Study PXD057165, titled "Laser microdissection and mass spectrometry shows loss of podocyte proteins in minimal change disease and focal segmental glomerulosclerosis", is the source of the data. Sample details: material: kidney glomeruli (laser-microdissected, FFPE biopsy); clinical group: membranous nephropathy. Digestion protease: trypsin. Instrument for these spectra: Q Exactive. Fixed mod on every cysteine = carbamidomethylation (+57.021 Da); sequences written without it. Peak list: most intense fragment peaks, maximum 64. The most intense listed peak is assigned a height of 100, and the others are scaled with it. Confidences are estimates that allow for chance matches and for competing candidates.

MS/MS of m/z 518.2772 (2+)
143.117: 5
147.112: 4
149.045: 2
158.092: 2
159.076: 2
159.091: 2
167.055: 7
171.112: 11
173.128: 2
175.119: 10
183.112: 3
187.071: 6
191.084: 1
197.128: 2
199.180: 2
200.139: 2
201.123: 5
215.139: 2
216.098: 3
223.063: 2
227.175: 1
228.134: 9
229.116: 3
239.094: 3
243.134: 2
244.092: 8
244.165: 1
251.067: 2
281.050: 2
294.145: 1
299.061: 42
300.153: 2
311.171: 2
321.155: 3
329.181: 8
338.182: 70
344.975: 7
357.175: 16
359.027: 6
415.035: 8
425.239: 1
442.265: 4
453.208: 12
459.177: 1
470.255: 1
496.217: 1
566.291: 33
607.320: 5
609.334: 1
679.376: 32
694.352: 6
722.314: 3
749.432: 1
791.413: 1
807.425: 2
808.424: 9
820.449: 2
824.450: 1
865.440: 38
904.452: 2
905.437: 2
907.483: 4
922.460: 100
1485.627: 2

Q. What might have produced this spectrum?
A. LGGEILDYR [confident]

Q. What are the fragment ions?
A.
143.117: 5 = a2
147.112: 4 = ?
149.045: 2 = ?
158.092: 2 = y1-NH3
159.076: 2 = int. GE-CO
159.091: 2 = ?
167.055: 7 = ?
171.112: 11 = b2
173.128: 2 = ?
175.119: 10 = y1
183.112: 3 = ?
187.071: 6 = int. GE
191.084: 1 = ?
197.128: 2 = ?
199.180: 2 = int. IL-CO
200.139: 2 = a3
201.123: 5 = int. LD-CO
215.139: 2 = int. EI-CO
216.098: 3 = ?
223.063: 2 = ?
227.175: 1 = int. IL
228.134: 9 = b3
229.116: 3 = int. LD
239.094: 3 = ?
243.134: 2 = int. EI
244.092: 8 = int. GGE
244.165: 1 = ?
251.067: 2 = ?
281.050: 2 = ?
294.145: 1 = ?
299.061: 42 = ?
300.153: 2 = int. GEI
311.171: 2 = ?
321.155: 3 = y2-NH3
329.181: 8 = a4
338.182: 70 = y2
344.975: 7 = ?
357.175: 16 = b4
359.027: 6 = ?
415.035: 8 = ?
425.239: 1 = ?
442.265: 4 = a5
453.208: 12 = y3
459.177: 1 = ?
470.255: 1 = b5
496.217: 1 = ?
566.291: 33 = y4
607.320: 5 = ?
609.334: 1 = ?
679.376: 32 = y5
694.352: 6 = ?
722.314: 3 = ?
749.432: 1 = ?
791.413: 1 = ?
807.425: 2 = ?
808.424: 9 = y6
820.449: 2 = ?
824.450: 1 = ?
865.440: 38 = y7
904.452: 2 = y8-H2O
905.437: 2 = y8-NH3
907.483: 4 = ?
922.460: 100 = y8
1485.627: 2 = ?

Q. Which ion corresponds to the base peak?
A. What appears at m/z 922.460 is y8, namely the last 8 residues (GGEILDYR), charge 1+.